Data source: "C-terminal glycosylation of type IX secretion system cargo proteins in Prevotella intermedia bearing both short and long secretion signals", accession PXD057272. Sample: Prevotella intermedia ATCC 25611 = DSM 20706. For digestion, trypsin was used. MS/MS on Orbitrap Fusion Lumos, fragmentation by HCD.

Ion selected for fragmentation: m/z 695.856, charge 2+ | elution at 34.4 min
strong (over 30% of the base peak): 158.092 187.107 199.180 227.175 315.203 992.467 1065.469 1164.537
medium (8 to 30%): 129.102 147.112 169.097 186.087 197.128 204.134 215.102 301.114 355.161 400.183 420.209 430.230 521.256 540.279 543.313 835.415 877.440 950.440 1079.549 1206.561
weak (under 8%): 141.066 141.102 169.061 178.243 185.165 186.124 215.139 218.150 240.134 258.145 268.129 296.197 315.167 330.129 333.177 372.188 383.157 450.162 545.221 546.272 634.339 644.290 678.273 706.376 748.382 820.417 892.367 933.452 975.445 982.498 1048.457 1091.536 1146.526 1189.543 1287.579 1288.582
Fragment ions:
129.10	y_1-18
147.11	y_1
186.12	y_2-18
187.11	y_2-17
197.13	internal IT-18
199.18	a_2
204.13	y_2
215.10	internal VD
215.14	internal IT
227.18	b_2
315.17	y_3-18
330.13	internal VDN[+0.9840]
333.18	y_3
420.21	y_4
521.26	y_5
634.34	y_6
748.38	y_7
835.42	y_8
950.44	y_9
1065.47	y_10
1146.53	y_11-18
1164.54	y_11
Candidates:
1. LIVDN[+0.9840]SNITSEGK, probability 99%
Mods: deamidation on N5
Chemical formula: C58H99N15O24
Monoisotopic mass: 1389.6987 Da
Matched intensity: 49%
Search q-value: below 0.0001
Residues whose order the peaks leave open: none